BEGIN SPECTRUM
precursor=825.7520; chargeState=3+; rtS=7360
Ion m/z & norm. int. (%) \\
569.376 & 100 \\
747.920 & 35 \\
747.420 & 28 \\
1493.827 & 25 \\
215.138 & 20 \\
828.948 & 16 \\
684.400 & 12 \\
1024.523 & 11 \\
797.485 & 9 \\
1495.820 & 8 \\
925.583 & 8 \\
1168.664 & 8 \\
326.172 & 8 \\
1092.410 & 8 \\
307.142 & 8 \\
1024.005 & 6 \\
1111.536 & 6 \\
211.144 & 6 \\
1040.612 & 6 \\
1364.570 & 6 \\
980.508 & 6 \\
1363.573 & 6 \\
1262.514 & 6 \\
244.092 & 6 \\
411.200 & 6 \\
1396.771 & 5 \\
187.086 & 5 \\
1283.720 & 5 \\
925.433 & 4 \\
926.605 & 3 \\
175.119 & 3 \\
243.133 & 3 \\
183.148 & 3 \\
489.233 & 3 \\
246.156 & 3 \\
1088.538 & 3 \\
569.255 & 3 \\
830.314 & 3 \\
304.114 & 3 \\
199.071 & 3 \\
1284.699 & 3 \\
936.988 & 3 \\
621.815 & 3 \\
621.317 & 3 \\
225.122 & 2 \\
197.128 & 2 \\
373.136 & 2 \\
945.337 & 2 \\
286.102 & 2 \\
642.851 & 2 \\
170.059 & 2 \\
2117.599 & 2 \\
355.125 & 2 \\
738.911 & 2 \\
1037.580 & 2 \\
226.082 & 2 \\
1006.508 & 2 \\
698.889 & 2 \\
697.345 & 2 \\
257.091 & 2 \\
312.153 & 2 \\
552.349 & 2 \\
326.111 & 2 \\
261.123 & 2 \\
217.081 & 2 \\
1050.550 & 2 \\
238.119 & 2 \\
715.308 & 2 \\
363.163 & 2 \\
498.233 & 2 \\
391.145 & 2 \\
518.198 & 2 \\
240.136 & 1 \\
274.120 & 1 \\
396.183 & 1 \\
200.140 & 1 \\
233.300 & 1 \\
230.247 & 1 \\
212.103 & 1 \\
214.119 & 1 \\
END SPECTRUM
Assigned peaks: {"y1": 175.119, "int PL-CO": 183.148, "int SE-H2O": 199.071, "int PL": 211.144, "a2": 215.138, "int SE": 217.081, "b2-H2O": 225.122, "b2": 243.133, "int DQ": 244.092, "y2": 246.156, "int YP": 261.123, "int WS": 274.120, "int SSE-H2O": 286.102, "int SSE": 304.114, "int PLD": 326.172, "int SSSE": 391.145, "b3-H2O": 411.200, "int YPLD": 489.233, "b4-H2O": 498.233, "y5-NH3": 552.349, "int PLDQD": 569.255, "y5": 569.376, "y6": 684.400, "int PLDQDK": 697.345, "y12 2+": 698.889, "y13-NH3 2+": 738.911, "y13 2+": 747.420, "y13 2+ isotope": 747.920, "y7": 797.485, "y14 2+": 828.948, "y8": 925.583, "y16 2+": 936.988, "y17 2+": 980.508, "y18 2+": 1024.005, "y9": 1040.612, "y10": 1168.664, "y12": 1396.771, "y13": 1493.827}
Top hit: ELWSSSEYPLDQDKIDPLIAR (confident)
Calculated monoisotopic mass: 2474.2329 Da
Mass error: +0.5 ppm
Share of listed intensity explained: 73%
Bonds covered: 15 of 20
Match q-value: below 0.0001
From protein: TOR1AIP (MEDL_7376, A0A8S3Q991)
Protein positions: 311-331
Residues whose order the peaks leave open: E1-L2, S6-E7, L10-D11, P17-I19

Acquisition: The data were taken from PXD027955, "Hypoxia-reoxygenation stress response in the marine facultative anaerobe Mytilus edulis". Organism(s): Mytilus edulis. Recorded for this sample: material: digestive gland mitochondria; extract: phosphoprotein enrichment; treatment: normoxic control. The digest was prepared with trypsin. For these measurements the instrument was Q Exactive.